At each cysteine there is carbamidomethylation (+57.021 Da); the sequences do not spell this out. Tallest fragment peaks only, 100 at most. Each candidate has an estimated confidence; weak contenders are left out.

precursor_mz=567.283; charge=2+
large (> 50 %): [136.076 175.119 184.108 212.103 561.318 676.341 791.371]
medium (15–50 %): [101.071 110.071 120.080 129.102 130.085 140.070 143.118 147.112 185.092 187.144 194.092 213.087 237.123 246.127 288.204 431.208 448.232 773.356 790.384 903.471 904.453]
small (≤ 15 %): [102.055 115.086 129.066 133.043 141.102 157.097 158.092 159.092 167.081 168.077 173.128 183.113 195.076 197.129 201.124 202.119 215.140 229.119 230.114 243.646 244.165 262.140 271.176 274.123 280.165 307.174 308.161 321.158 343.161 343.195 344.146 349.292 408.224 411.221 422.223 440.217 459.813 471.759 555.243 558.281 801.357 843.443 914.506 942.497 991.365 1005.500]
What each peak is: y1 at 175.119; y2 at 288.204; y3 at 448.232; y4 at 561.318; y5 at 676.341; y6 at 791.371; y7 at 904.453; y8 at 1005.500; b2 at 230.114; b3 at 343.195; y1-NH3 at 158.092; y2-NH3 at 271.176; y3-NH3 at 431.208; y6-H2O at 773.356; b2-H2O at 212.103; b2-NH3 at 213.087; b4-H2O at 440.217; b5-H2O at 555.243; a1 at 101.071; a2 at 202.119; precursor-H2O 2+ at 558.281; int(TL-CO) at 187.144; int(TL-H2O) at 197.129; int(LN[Deamidated]-CO) at 201.124; int(TL) at 215.140; int(LN[Deamidated]) at 229.119; int(IC-CO) at 246.127; int(IC) at 274.123; int(LN[Deamidated]D) at 344.146; imm. C(cam) at 133.043
Candidate peptides:
* QTLN[Deamidated]DICLR | 99%
PTMs: deamidation on N4 | Calculated mass: 1132.5547 Da | Matched intensity: 51% | Cleavages seen: 8 of 8 | Measured neutral mass: 1132.551 Da

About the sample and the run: Organism: Arabidopsis thaliana. The digest was prepared with trypsin. Precursors were fragmented using HCD; instrument: LTQ Orbitrap Elite.